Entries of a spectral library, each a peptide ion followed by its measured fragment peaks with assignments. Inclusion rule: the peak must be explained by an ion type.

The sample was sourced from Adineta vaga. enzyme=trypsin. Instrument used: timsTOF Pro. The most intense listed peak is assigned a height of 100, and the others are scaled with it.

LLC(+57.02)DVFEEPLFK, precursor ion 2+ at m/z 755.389
276.064[20%] "C(+57.02)D internal"
294.181[6%] "y2"
375.132[10%] "C(+57.02)DV internal"
387.206[5%] "b3"
389.147[6%] "LC(+57.02)D internal"
406.160[3%] "FEE internal"
407.269[3%] "y3"
484.225[2%] "b4-H2O"
486.310[2%] "y4-H2O"
488.217[19%] "LC(+57.02)DV internal"
504.319[55%] "y4"
522.205[5%] "C(+57.02)DVF internal"
573.307[19%] "a5"
601.298[10%] "b5"
615.347[8%] "y5-H2O"
633.363[16%] "y5"
744.392[5%] "y6-H2O"
748.367[12%] "b6"
762.403[43%] "y6"
909.473[100%] "y7"
1006.456[3%] "b8"
1008.539[43%] "y8"
1123.567[40%] "y9"
1265.584[7%] "y10-H2O"
1283.599[75%] "y10"
1396.686[4%] "y11"
Certainty: confident

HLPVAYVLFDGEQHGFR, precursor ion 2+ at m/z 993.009
223.159[3%] "a2"
251.150[3%] "b2"
379.211[1%] "y3"
447.269[2%] "b4"
516.265[1%] "y4"
518.310[2%] "b5"
681.374[1%] "b6"
762.430[1%] "b7-H2O"
780.441[4%] "b7"
830.394[8%] "y7"
859.427[1%] "y15-NH3 2+"
945.414[4%] "y8"
984.496[2%] "prec-NH3 2+"
1092.487[2%] "y9"
1205.557[4%] "y10"
1304.640[4%] "y11"
1467.702[2%] "y12"
1538.749[4%] "y13"
1734.867[28%] "y15"
1847.949[4%] "y16"
1985.007[100%] "prec"
Certainty: confident

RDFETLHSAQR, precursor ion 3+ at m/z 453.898
255.109[5%] "b2-NH3"
272.133[6%] "b2"
286.151[10%] "y2-NH3"
299.659[4%] "y5 2+"
374.215[11%] "y3"
391.209[5%] "a3"
419.204[15%] "b3"
461.247[100%] "y4"
520.253[12%] "b9-H2O 2+"
548.250[46%] "b4"
580.292[7%] "y5-H2O"
581.289[10%] "y5-NH3"
593.282[4%] "b10 2+"
598.307[77%] "y5"
621.303[26%] "a5"
631.281[18%] "b5-H2O"
649.298[52%] "b5"
711.393[5%] "y6"
734.384[62%] "a6"
744.368[12%] "b6-H2O"
762.382[63%] "b6"
899.445[8%] "b7"
1359.685[55%] "prec"
Certainty: confident

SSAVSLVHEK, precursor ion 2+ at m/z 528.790
218.115[2%] "a3"
228.099[6%] "b3-H2O"
246.113[2%] "b3"
249.099[2%] "HE-H2O internal"
258.147[6%] "y2-H2O"
267.112[7%] "HE internal"
345.182[4%] "b4"
406.244[4%] "y7 2+"
413.216[30%] "y3"
414.199[1%] "b5-H2O"
437.252[9%] "SLVH internal"
476.275[2%] "y9-H2O 2+"
512.285[17%] "y4"
607.358[8%] "y5-H2O"
625.368[20%] "y5"
694.385[8%] "y6-H2O"
712.400[100%] "y6"
793.455[2%] "y7-H2O"
811.468[34%] "y7"
882.503[27%] "y8"
969.526[2%] "y9"
Certainty: confident

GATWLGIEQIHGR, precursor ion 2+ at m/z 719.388
357.192[4%] "WLG internal"
369.200[12%] "y3"
388.200[7%] "a4"
398.181[12%] "b4-H2O"
416.194[6%] "b4"
482.286[5%] "y4"
501.282[8%] "a5"
511.268[7%] "b5-H2O"
529.278[11%] "b5"
558.304[3%] "a6"
568.290[7%] "b6-H2O"
586.299[5%] "b6"
593.316[3%] "y5-NH3"
596.319[5%] "y10-NH3 2+"
610.344[15%] "y5"
681.381[11%] "b7-H2O"
699.387[6%] "b7"
710.373[7%] "prec-H2O 2+"
722.360[4%] "y6-NH3"
739.385[40%] "y6"
810.415[3%] "b8-H2O"
828.426[4%] "b8"
852.467[21%] "y7"
892.467[6%] "y8-NH3"
909.491[100%] "y8"
1022.574[56%] "y9"
1208.657[21%] "y10"
1309.698[11%] "y11"
1437.757[62%] "prec"
Certainty: confident